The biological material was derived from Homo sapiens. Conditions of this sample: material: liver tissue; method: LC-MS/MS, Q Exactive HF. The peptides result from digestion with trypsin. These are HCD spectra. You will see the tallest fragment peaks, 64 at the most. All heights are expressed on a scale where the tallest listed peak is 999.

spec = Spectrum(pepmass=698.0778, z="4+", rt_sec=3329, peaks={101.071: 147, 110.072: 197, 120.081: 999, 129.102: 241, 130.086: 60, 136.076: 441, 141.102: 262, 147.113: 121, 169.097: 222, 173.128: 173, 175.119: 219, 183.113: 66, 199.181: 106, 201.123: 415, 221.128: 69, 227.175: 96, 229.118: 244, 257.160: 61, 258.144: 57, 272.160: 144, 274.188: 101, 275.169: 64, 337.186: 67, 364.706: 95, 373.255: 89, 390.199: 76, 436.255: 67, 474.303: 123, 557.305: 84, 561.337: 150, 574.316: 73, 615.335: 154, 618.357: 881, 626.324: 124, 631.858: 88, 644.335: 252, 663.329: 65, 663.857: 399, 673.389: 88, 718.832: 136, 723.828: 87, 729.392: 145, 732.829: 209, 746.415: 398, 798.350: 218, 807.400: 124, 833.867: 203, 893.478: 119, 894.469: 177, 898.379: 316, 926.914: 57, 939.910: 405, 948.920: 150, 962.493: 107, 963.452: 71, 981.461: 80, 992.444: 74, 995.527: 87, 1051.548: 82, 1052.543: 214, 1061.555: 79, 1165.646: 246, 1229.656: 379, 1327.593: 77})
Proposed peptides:
1) RLESASYSSVC[Carbamidomethyl]SHMAETFQGSTVVR: high
Mass error: -3.1 ppm
Backbone bonds with an ion: 16 of 24
Source protein: ATP-binding cassette sub-family C member 6 (ABCC6, O95255)
Location: 1114-1138
Taxon: Homo sapiens
Measured neutral mass: 2788.282 Da
Stretches of unproven order: R1-A5, V10-S12, E16-T17
What each peak is: 101.071: immonium Q, 110.072: immonium H, 120.081: immonium F, 136.076: immonium Y, 173.128: internal TV-CO, 175.119: y_1, 183.113: internal TV-H2O, 201.123: internal TV, 257.160: y_2-NH3, 274.188: y_2, 364.706: y_7-H2O++, 373.255: y_3, 474.303: y_4, 557.305: b_5, 561.337: y_5, 618.357: y_6, 626.324: b_6-H2O, 644.335: b_6, 663.329: y_12++, 723.828: b_13-H2O++, 729.392: y_7-NH3, 732.829: b_13++, 746.415: y_7, 798.350: b_14++, 807.400: b_7, 833.867: b_15++, 893.478: y_8, 939.910: b_17-H2O++, 948.920: b_17++, 963.452: b_9-H2O, 981.461: b_9, 1327.593: b_12